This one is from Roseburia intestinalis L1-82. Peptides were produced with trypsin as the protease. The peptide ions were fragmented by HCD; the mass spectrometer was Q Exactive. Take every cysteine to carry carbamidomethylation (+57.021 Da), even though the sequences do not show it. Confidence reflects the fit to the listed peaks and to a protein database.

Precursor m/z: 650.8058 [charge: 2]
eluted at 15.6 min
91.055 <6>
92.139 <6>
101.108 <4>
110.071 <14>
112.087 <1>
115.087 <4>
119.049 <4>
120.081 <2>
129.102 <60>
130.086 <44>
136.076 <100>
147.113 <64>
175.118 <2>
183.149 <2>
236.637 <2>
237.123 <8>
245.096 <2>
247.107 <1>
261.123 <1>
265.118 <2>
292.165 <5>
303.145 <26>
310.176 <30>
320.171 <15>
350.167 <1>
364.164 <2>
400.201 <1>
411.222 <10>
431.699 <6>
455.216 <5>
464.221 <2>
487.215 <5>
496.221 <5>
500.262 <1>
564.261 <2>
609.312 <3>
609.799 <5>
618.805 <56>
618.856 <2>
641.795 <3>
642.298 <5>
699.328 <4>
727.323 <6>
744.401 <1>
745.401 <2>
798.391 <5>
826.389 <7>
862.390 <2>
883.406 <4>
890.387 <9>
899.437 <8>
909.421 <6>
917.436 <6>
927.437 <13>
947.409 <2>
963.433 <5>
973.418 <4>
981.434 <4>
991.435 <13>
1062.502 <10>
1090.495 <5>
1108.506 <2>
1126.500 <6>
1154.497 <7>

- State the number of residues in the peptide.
  9 residues in total.

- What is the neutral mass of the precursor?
  From (m/z − 1.00728) × 2 we get 1299.597 Da.

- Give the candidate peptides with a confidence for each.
  YRPM(ox)YYTYK - confident

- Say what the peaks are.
  immonium Y (136.076), y1 (147.113), y1-H2O (129.102), precursor-CH4SO++ (618.805), y1-NH3 (130.086), y2 (310.176), b2-NH3 (303.145), b2 (320.171), b7-CH4SO (927.437), b7 (991.435), y3 (411.222), b6 (890.387), int(YT-CO) (237.123), b6-CH4SO (826.389), b8 (1154.497), b5 (727.323), a8 (1126.500), y7-CH4SO (917.436), b8-CH4SO (1090.495), precursor-NH3++ (642.298), b7++ (496.221), y2-H2O (292.165), y7-H2O (963.433), b7-H2O++ (487.215), a5 (699.328), b7-H2O (973.418), immonium K (101.108), y7 (981.434), precursor-H2O++ (641.795), int(YT) (265.118), b4 (564.261), a6 (862.390), int(PM(ox)) (245.096), b5++ (364.164), int(YT-H2O) (247.107), b4-CH4SO (500.262), b3-NH3 (400.201), immonium R-NH3 (112.087)

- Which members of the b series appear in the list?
  b2, b4, b5, b6, b7 and b8.